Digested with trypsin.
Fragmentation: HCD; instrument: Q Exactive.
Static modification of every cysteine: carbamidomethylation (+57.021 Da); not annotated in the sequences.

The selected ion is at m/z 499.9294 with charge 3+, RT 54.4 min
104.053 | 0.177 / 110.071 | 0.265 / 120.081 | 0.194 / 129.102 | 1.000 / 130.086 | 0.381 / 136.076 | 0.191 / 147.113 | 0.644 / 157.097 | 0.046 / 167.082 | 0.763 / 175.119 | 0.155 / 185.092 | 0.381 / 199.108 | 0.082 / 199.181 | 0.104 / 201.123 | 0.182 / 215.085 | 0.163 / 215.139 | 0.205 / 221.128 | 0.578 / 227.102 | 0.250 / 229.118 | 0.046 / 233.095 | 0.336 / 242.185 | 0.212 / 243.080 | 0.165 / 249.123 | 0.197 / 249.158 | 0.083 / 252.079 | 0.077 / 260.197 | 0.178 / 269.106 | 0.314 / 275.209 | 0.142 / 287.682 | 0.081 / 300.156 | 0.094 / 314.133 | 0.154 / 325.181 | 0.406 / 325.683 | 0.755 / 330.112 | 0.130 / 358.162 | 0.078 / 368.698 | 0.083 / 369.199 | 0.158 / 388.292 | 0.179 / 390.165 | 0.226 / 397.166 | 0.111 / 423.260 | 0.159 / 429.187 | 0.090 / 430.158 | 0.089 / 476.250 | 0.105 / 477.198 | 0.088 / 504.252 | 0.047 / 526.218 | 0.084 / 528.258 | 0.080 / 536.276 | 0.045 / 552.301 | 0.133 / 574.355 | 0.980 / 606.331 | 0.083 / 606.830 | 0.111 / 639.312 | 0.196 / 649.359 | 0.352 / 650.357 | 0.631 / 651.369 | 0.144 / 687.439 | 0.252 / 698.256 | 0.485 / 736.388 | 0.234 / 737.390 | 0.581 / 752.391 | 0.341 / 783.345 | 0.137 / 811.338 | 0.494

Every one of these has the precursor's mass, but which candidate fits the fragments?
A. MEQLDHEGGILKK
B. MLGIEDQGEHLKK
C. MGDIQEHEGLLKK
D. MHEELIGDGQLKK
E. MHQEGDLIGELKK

Chosen: E (MHQEGDLIGELKK). Matches (b and y ions) = 3 for A, 3 for B, 5 for C, 4 for D and 10 for E.

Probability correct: 99%
Marked peaks: 147.113 y1; 275.209 y2; 388.292 y3; 574.355 y5; 287.682 y5++; 687.439 y6; 269.106 b2; 397.166 b3; 698.256 b6; 811.338 b7; 129.102 y1-H2O; 130.086 y1-NH3; 606.331 y11-H2O++; 606.830 y11-NH3++; 783.345 a7; 300.156 int. IGE; 430.158 int. QEGD; 104.053 immonium M; 110.071 immonium H
Likely interfering peptide: EMSPEYIK (2+, m/z 498.74): 260.197 y2; 423.260 y3; 552.301 y4; 649.359 y5; 736.388 y6